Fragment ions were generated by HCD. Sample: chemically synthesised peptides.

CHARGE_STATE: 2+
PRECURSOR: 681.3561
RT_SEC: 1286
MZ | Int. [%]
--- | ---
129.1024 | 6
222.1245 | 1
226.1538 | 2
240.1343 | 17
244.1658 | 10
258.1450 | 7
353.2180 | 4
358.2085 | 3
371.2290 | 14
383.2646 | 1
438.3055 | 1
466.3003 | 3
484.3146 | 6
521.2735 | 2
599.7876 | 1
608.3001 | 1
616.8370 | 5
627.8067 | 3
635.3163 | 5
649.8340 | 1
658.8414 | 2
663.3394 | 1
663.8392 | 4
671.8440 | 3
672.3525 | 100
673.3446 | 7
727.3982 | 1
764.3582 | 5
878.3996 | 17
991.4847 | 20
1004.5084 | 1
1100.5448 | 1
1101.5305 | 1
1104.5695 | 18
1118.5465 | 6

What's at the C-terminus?
Lysine [K].

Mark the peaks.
{"244.1658": "y2", "358.2085": "y3", "521.2735": "y4", "635.3163": "y5", "764.3582": "y6", "878.3996": "y7", "991.4847": "y8", "1104.5695": "y9", "616.8370": "y10++", "258.1450": "b2", "371.2290": "b3", "484.3146": "b4", "727.3982": "b6", "1004.5084": "b8", "1118.5465": "b9", "608.3001": "b10++", "129.1024": "y1-H2O", "226.1538": "y2-H2O", "240.1343": "b2-H2O", "353.2180": "b3-H2O", "466.3003": "b4-H2O", "1100.5448": "b9-H2O", "1101.5305": "b9-NH3", "599.7876": "b10-NH3++", "672.3525": "precursor-H2O++"}

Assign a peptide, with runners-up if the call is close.
EKIINENYNPK (prob. 0.99)

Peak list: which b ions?
b2, b3, b4, b6, b8, b9 and b10.